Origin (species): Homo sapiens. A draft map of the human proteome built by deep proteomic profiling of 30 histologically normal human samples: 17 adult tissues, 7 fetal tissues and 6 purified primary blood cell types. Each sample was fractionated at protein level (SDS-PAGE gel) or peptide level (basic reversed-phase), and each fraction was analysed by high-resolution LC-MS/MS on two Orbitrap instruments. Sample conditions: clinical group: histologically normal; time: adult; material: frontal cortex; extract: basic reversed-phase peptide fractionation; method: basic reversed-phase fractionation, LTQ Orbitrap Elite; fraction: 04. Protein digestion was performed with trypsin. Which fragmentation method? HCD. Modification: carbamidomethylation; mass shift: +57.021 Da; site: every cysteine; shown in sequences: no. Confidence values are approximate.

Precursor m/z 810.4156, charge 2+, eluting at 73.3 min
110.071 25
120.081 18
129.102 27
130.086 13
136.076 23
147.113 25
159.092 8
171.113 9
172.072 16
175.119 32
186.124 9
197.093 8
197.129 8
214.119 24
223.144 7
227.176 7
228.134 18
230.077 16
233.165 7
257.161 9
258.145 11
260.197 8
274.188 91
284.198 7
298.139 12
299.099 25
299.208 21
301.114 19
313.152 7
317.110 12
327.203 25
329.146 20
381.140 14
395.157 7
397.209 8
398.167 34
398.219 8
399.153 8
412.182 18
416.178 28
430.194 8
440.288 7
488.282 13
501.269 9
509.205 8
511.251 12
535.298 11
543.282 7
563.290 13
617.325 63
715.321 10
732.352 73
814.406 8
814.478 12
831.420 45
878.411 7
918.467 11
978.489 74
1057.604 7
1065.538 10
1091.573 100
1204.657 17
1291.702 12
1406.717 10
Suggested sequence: VNDSILFVN[Deamidated]EVDVR (near certain)
Mods: deamidation on N9
Molecular formula: C71H114N18O25
Share of listed intensity explained: 62%
Bond coverage: 11 of 13
Source protein: Disks large homolog 4 (DLG4, P78352)
Residues: 113-126
Precursor neutral mass: 1618.817 Da
Explained peaks:
110.071 25 unknown
120.081 18 F immonium
129.102 27 unknown
130.086 13 unknown
136.076 23 unknown
147.113 25 unknown
159.092 8 unknown
171.113 9 unknown
172.072 16 unknown
175.119 32 y1
186.124 9 a2
197.093 8 b2-NH3
197.129 8 unknown
214.119 24 b2
223.144 7 unknown
227.176 7 internal IL
228.134 18 unknown
230.077 16 internal ND
233.165 7 unknown
257.161 9 y2-NH3
258.145 11 unknown
260.197 8 unknown
274.188 91 y2
284.198 7 unknown
298.139 12 unknown
299.099 25 internal NDS-H2O
299.208 21 unknown
301.114 19 unknown
313.152 7 unknown
317.110 12 internal NDS
327.203 25 unknown
329.146 20 b3
381.140 14 unknown
395.157 7 unknown
397.209 8 unknown
398.167 34 b4-H2O
398.219 8 unknown
399.153 8 b4-NH3
412.182 18 unknown
416.178 28 b4
430.194 8 internal NDSI
440.288 7 unknown
488.282 13 y4
501.269 9 unknown
509.205 8 unknown
511.251 12 b5-H2O
535.298 11 unknown
543.282 7 unknown
563.290 13 unknown
617.325 63 y5
715.321 10 y6-NH3
732.352 73 y6
814.406 8 unknown
814.478 12 unknown
831.420 45 y7
878.411 7 unknown
918.467 11 unknown
978.489 74 y8
1057.604 7 unknown
1065.538 10 unknown
1091.573 100 y9
1204.657 17 y10
1291.702 12 unknown
1406.717 10 y12